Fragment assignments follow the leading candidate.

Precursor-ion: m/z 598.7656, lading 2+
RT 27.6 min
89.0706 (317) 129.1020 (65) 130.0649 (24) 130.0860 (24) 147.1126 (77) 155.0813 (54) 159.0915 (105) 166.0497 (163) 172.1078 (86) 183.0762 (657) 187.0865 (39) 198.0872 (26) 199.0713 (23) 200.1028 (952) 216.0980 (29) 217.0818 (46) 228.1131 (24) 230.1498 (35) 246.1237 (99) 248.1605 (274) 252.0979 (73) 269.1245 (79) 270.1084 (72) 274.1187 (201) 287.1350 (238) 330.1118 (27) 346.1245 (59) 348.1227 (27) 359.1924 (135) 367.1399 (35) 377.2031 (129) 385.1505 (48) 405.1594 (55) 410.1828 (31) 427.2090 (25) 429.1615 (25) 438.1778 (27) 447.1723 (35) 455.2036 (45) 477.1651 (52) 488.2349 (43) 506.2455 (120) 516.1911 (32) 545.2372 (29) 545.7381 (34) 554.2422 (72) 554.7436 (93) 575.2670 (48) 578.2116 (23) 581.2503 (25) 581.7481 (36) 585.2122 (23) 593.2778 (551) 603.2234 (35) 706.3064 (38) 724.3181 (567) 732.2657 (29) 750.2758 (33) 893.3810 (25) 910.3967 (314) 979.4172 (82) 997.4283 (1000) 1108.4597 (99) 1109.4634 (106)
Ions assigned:
* 129.1020 = y1-H2O
* 130.0860 = y1-NH3
* 147.1126 = y1
* 159.0915 = imm(W)
* 172.1078 = a2
* 183.0762 = b2-NH3
* 198.0872 = int. QS-H2O
* 199.0713 = int. SE-H2O
* 200.1028 = b2
* 216.0980 = int. QS
* 217.0818 = int. SE
* 230.1498 = y2-H2O
* 246.1237 = int. SW-CO
* 248.1605 = y2
* 269.1245 = b3-H2O
* 270.1084 = b3-NH3
* 274.1187 = int. SW
* 287.1350 = b3
* 330.1118 = int. MSE-H2O
* 346.1245 = int. SEE
* 348.1227 = int. MSE
* 359.1924 = y3-H2O
* 377.2031 = y3
* 405.1594 = int. SWM
* 447.1723 = int. SEET
* 455.2036 = b4-H2O
* 477.1651 = int. MSEE
* 488.2349 = y4-H2O
* 506.2455 = y4
* 554.2422 = y9-H2O++
* 554.7436 = y9-H2O++ isotope
* 575.2670 = y5-H2O
* 593.2778 = y5
* 706.3064 = y6-H2O
* 724.3181 = y6
* 910.3967 = y7
* 979.4172 = y8-H2O
* 997.4283 = y8
* 1108.4597 = y9-NH3
* 1109.4634 = y9-NH3 isotope
What it could be:
1. AQSWMSEETK (prob. 99%)
Modifications: none | Molecular formula: C50H77N13O19S | Calculated monoisotopic mass: 1195.5179 Da | Precursor error: -1.1 ppm | Matched intensity: 85% | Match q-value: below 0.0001 | Stretches of unproven order: A1-Q2

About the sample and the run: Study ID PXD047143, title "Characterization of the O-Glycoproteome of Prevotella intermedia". The biological material was derived from Prevotella intermedia ATCC 25611 = DSM 20706. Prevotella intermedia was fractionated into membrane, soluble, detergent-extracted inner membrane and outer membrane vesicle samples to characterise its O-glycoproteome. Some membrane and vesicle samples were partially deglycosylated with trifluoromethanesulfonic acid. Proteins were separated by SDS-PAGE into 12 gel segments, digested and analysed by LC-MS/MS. Enzyme used for proteolysis: trypsin. Spectra from Orbitrap Fusion Lumos.